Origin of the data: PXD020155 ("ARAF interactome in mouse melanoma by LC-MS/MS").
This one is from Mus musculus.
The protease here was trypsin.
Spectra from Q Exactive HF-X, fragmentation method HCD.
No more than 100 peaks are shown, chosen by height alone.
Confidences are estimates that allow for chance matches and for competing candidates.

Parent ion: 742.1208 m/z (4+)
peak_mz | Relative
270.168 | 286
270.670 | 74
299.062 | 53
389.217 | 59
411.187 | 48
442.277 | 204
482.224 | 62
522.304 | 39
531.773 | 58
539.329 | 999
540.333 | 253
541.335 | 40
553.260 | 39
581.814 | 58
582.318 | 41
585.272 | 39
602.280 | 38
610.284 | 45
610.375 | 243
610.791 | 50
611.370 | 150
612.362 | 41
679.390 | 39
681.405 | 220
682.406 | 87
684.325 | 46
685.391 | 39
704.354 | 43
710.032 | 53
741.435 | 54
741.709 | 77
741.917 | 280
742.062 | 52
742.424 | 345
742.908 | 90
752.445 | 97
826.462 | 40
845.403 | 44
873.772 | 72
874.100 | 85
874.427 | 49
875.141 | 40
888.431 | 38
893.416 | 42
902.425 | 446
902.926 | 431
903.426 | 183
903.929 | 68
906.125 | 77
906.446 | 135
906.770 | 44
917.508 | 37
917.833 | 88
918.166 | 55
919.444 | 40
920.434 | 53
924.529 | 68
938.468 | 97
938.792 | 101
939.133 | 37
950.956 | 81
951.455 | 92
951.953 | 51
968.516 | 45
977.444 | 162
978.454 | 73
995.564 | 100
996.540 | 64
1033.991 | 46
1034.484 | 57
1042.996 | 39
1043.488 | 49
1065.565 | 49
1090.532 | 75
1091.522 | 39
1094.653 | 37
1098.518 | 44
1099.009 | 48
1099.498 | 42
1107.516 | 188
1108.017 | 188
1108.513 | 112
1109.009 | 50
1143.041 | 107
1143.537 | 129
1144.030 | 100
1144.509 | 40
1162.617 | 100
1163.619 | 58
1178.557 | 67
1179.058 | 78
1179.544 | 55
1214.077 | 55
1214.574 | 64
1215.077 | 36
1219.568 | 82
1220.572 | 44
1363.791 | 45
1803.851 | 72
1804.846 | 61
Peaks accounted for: y4 (442.277); y5 (539.329); y5++ (270.168); y6 (610.375); y7 (681.405); y8 (752.445); y10 (968.516); y11 (1065.565); y12 (1162.617); y12++ (581.814); y18++ (938.468); b10 (920.434); b11 (977.444); b12 (1090.532); b13 (1219.568); b13++ (610.284); b17++ (845.403); b18 (1803.851); b18++ (902.425); b19++ (950.956); b21++ (1042.996); b22++ (1107.516); b23++ (1143.041); b24++ (1178.557); b25++ (1214.077); y5-NH3 (522.304); b18-H2O++ (893.416); b21-H2O++ (1033.991); b22-H2O++ (1098.518); internal-PPSE (411.187); internal-PPSEA (482.224); internal-PPSEAA (553.260); y5++ iso1 (270.670); y5 iso1 (540.333); y5 iso2 (541.335); y12++ iso1 (582.318); b13++ iso1 (610.791); y7 iso1 (682.406); b18++ iso1 (902.926); b18++ iso2 (903.426); b18++ iso3 (903.929); b19++ iso1 (951.455); b19++ iso2 (951.953); b11 iso1 (978.454); b21-H2O++ iso1 (1034.484); b22++ iso1 (1108.017); b22++ iso2 (1108.513); b22++ iso3 (1109.009); b23++ iso1 (1143.537); b23++ iso2 (1144.030); y12 iso1 (1163.619); b24++ iso1 (1179.058); b25++ iso1 (1214.574); b25++ iso2 (1215.077); b13 iso1 (1220.572); b18 iso1 (1804.846)
Best hit: VSAGRGSMSSGLEFVSHNPPSEAAAPPVAR [99%]
Modifications: none | Formula: C126H201N39O42S | Calculated monoisotopic mass: 2964.4512 Da | Precursor error: +1.0 ppm | Explained intensity: 68% | Protein's organism: Mus musculus